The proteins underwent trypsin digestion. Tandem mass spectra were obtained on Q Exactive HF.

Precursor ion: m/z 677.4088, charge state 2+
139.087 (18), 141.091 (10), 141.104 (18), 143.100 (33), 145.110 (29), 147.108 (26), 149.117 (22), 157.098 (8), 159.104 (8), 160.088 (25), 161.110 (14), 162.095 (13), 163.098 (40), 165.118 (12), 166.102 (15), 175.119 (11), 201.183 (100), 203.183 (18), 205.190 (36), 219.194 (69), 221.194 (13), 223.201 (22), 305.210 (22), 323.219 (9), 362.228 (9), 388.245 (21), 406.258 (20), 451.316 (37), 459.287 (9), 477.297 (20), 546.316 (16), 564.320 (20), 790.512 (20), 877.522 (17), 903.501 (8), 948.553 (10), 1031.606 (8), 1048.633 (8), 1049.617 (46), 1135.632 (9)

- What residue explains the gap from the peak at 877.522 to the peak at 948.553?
  Gap of 71.031 observed, consistent with residue mass 71.037 for alanine (A).

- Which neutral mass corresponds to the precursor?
  1352.803 Da, where the mass equals 2 times (m/z − 1.00728).

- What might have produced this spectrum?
    [+304.2054]-TASPELK[+304.2054]: 90%

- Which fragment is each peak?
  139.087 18 n/a
141.091 10 n/a
141.104 18 n/a
143.100 33 n/a
145.110 29 n/a
147.108 26 n/a
149.117 22 n/a
157.098 8 n/a
159.104 8 n/a
160.088 25 n/a
161.110 14 n/a
162.095 13 n/a
163.098 40 n/a
165.118 12 n/a
166.102 15 n/a
175.119 11 n/a
201.183 100 n/a
203.183 18 n/a
205.190 36 n/a
219.194 69 n/a
221.194 13 n/a
223.201 22 n/a
305.210 22 intact tag
323.219 9 n/a
362.228 9 n/a
388.245 21 n/a
406.258 20 b1
451.316 37 y1
459.287 9 b2-H2O
477.297 20 b2
546.316 16 b3-H2O
564.320 20 b3
790.512 20 n/a
877.522 17 y5
903.501 8 b6
948.553 10 y6
1031.606 8 n/a
1048.633 8 n/a
1049.617 46 n/a
1135.632 9 n/a

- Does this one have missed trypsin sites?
  Missed sites: 0.

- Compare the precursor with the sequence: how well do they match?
  -7.0 ppm, based on a calculated m/z of 677.4135.